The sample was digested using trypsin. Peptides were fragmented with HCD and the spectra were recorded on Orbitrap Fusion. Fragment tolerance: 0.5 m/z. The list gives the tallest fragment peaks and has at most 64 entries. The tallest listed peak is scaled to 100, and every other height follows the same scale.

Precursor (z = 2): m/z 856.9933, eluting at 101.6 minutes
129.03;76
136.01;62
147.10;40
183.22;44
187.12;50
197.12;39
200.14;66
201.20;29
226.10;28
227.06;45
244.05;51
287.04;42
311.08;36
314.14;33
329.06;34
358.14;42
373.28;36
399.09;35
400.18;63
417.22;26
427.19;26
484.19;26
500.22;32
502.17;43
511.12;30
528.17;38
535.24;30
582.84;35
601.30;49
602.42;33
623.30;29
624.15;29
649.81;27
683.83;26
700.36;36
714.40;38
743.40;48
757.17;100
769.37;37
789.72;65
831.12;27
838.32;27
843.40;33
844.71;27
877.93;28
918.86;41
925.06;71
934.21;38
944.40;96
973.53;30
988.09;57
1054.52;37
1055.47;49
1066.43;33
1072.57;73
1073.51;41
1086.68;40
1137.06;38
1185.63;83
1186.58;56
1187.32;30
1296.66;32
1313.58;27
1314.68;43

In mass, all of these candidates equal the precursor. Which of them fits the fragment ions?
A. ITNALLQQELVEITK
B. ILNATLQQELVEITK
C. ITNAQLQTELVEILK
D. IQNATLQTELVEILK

Candidate C.

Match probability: 99%
Marked peaks: 129.03 [y1-H2O+], 147.10 [y1+], 187.12 [a2+], 311.08 [b3-H2O+], 329.06 [b3+], 373.28 [y3+], 400.18 [b4+], 484.19 [y4-H2O+], 502.17 [y4+], 511.12 [b5-NH3+], 528.17 [b5+], 601.30 [y5+], 623.30 [b6-H2O+], 624.15 [b6-NH3+], 683.83 [y12-H2O++], 714.40 [y6+], 769.37 [b7+], 843.40 [y7+], 944.40 [y8+], 1072.57 [y9+], 1073.51 [y9+ isotope], 1185.63 [y10+], 1186.58 [y10+ isotope], 1313.58 [y11+]